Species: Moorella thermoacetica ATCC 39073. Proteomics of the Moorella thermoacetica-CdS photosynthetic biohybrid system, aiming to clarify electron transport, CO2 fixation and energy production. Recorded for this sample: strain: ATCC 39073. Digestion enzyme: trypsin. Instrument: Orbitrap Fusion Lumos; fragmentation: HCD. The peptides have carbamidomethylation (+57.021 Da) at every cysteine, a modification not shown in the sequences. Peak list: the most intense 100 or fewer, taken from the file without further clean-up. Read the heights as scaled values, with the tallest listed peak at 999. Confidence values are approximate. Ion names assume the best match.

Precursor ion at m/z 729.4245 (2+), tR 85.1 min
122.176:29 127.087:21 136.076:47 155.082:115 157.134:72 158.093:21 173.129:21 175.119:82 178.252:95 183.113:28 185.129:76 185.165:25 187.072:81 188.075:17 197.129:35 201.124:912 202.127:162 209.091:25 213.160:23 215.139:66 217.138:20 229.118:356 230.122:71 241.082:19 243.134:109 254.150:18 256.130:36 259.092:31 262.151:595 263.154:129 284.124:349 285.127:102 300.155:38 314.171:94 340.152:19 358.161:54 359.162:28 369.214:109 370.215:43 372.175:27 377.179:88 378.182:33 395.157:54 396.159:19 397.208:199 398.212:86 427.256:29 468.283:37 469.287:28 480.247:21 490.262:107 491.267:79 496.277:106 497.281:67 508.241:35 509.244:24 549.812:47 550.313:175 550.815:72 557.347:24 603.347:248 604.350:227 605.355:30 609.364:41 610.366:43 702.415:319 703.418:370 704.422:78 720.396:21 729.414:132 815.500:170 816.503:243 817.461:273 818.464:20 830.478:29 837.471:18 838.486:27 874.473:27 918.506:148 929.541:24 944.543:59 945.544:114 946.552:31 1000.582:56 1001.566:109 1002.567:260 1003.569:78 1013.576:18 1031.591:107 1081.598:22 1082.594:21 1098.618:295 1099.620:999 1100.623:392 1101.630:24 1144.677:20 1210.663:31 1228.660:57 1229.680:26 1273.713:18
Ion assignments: 817.461 is y7, 918.506 is y8, 1031.591 is y9, 314.171 is b3, 175.119 is y1, 185.129 is b2, 157.134 is a2, 136.076 is immonium Y, 427.256 is b4, 557.347 is y5, 158.093 is y1-NH3, 818.464 is y7 M+1, 1144.677 is y10, 1273.713 is y11, 1013.576 is y9-H2O
Ranked matches:
1. AIEILTPYPALTR	90%
Monoisotopic mass: 1456.8290 Da; Mass error: +3.8 ppm; Matched intensity: 10%; Bonds covered: 7 of 12; Order taken from the database: A1-I2, P7-Y8, P9-T12
Probably co-isolated: DLEPGEIVIIDSR, 2+, precursor 728.39. Ions: 229.118 is b2, 262.151 is y2, 358.161 is b3, 377.179 is y3, 490.262 is y4, 603.347 is y5, 702.415 is y6, 815.500 is y7, 944.543 is y8, 1001.566 is y9, 1098.618 is y10